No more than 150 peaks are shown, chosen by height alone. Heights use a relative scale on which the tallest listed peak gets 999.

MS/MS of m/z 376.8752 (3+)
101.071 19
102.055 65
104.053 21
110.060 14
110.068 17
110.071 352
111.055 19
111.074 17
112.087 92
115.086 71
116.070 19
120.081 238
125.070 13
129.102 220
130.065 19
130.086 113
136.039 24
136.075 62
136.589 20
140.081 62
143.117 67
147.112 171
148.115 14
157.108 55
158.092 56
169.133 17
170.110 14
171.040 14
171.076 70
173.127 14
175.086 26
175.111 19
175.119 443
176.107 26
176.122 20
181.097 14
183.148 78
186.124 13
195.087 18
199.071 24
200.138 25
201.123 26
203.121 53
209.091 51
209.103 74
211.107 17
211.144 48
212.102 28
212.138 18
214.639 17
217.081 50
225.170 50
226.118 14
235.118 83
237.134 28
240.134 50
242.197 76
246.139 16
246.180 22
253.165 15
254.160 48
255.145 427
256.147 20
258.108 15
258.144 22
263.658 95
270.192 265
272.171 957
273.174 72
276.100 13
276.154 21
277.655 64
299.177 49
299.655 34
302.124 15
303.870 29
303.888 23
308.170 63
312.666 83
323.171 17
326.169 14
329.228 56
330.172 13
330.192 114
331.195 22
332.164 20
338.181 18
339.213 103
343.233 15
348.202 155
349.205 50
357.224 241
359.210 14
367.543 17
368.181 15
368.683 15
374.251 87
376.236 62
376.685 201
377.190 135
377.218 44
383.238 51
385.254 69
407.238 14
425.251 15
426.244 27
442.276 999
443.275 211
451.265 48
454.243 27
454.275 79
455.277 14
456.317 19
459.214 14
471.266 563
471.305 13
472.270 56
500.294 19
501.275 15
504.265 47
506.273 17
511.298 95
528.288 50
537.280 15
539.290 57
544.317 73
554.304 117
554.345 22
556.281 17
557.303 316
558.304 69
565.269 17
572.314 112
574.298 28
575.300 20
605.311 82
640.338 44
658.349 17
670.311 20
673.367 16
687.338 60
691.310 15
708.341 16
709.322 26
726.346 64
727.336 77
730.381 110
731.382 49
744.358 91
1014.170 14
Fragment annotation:
m/z 175.119: y1
m/z 272.171: y2
m/z 136.589: y2++
m/z 385.254: y3
m/z 442.276: y4
m/z 557.303: y5
m/z 658.349: y6
m/z 270.192: b2
m/z 357.224: b3
m/z 471.266: b4
m/z 572.314: b5
m/z 687.338: b6
m/z 744.358: b7
m/z 157.108: y1-H2O
m/z 158.092: y1-NH3
m/z 254.160: y2-H2O
m/z 255.145: y2-NH3
m/z 425.251: y4-NH3
m/z 539.290: y5-H2O
m/z 640.338: y6-H2O
m/z 253.165: b2-NH3
m/z 339.213: b3-H2O
m/z 170.110: b3-H2O++
m/z 454.243: b4-NH3
m/z 554.304: b5-H2O
m/z 277.655: b5-H2O++
m/z 670.311: b6-NH3
m/z 726.346: b7-H2O
m/z 727.336: b7-NH3
m/z 242.197: a2
m/z 329.228: a3
m/z 544.317: a5
m/z 173.127: int LS-CO
m/z 183.148: int LP-CO
m/z 199.071: int TD-H2O
m/z 201.123: int LS
m/z 211.144: int LP
m/z 217.081: int TD
m/z 112.087: immonium R-NH3
m/z 176.122: y1 iso1
m/z 256.147: y2-NH3 iso1
m/z 273.174: y2 iso1
m/z 443.275: y4 iso1
m/z 472.270: b4 iso1
m/z 558.304: y5 iso1
Interpretation: RLSNTDGLPR
How sure: near certain
Theoretical neutral mass: 1127.6047 Da
Bonds covered: 8 of 9
From protein: Alpha-mannosidase 2C1 (MAN2C1, Q9NTJ4)
Residues: 478-487
Neutral mass: 1127.604 Da

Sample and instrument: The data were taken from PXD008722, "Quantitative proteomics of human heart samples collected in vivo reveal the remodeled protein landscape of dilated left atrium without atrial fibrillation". Derived from Homo sapiens. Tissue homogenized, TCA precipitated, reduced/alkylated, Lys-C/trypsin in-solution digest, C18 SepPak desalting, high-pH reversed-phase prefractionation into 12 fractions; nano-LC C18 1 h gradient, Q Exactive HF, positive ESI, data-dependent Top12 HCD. Proteolytic enzyme: trypsin. The experiment used HCD for fragmentation.